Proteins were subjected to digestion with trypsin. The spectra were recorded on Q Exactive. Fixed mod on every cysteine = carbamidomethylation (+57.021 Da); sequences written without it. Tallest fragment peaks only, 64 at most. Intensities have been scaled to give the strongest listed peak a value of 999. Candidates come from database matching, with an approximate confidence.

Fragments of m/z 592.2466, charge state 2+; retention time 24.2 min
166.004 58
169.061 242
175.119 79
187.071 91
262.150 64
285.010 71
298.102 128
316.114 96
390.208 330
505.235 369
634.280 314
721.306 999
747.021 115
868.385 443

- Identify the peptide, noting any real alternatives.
  EGEFSEDQSR
Match confidence: firm, 99%

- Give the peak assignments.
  [(721.31, "y6"), (868.39, "y7"), (505.24, "y4"), (390.21, "y3"), (634.28, "y5"), (169.06, "b2-H2O"), (298.10, "b3-H2O"), (316.11, "b3"), (187.07, "b2"), (175.12, "y1"), (262.15, "y2")]